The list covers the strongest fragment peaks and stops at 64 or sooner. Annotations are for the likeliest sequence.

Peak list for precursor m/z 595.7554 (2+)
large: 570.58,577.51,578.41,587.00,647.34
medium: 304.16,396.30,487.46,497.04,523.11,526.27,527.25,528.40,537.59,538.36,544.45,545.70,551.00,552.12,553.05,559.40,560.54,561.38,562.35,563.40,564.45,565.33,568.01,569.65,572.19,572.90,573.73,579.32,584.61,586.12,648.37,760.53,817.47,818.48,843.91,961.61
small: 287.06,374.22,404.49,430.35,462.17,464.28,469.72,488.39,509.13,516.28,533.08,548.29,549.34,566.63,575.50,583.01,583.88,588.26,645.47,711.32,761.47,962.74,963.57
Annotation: 304.16 -> y2 +ER | 647.34 -> y6 | 760.53 -> y7 +L | 817.47 -> y8 +G | 961.61 -> y10 +GS | 374.22 -> b4 | 544.45 -> b6 +GL | 572.19 -> y5-H2O | 526.27 -> b6-H2O | 527.25 -> b6-NH3 | 587.00 -> precursor-H2O 2+ | 528.40 -> b6-NH3 iso1 | 648.37 -> y6 iso1 | 818.48 -> y8 iso1 | 962.74 -> y10 iso1
Interpretation: DNGSGLGGNDER
Confidence: 99%
Modifications: none
Formula: C44H71N17O22
Monoisotopic mass: 1189.4960 Da
Precursor error: +0.2 ppm
Intensity explained: 30%
Measured neutral mass: 1189.496 Da

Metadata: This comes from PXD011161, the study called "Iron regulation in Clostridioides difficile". organism=Clostridioides difficile 050-P50-2011. Recorded for this sample: material: cells (cytoplasmic proteome); genotype: wild type; treatment: low iron; dose: 0.2 µM iron; time: exponential growth phase; medium: Clostridium difficile minimal medium (CDMM). For digestion, trypsin was used. MS/MS on LTQ Orbitrap Elite, fragmentation by CID. Fragments were measured at unit resolution, so match them within 0.5 m/z.